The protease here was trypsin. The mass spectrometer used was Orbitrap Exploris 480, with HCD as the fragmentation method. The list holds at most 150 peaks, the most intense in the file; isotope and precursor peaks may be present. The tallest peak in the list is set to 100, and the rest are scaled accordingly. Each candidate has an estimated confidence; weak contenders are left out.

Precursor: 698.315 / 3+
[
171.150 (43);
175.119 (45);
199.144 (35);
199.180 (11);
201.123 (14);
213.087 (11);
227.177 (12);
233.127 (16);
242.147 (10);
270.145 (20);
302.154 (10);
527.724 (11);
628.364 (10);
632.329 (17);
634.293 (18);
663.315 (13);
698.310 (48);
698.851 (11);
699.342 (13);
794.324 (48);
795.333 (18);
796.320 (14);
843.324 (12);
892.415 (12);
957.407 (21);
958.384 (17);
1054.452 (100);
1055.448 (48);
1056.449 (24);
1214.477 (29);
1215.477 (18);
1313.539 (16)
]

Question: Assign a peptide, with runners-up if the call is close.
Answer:
1. VVMYSTVVC[+57.0215]PYC[+57.0215]QMAER - almost certain, 99%

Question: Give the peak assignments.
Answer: a2 at 171.150 | y1 at 175.119 | b2 at 199.144 | internal TV at 201.123 | y8^2 at 527.724 | y5 at 634.293 | b6-H2O at 663.315 | y6 at 794.324 | y6 13C at 795.333 | y7 at 957.407 | y8 at 1054.452 | y8 13C at 1055.448 | y8 13C2 at 1056.449 | y9 at 1214.477 | y9 13C at 1215.477 | y10 at 1313.539

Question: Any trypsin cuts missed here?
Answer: The peptide contains none.

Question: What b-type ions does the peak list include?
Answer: b2.

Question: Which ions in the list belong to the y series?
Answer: y1, y5, y6, y7, y8, y9 and y10.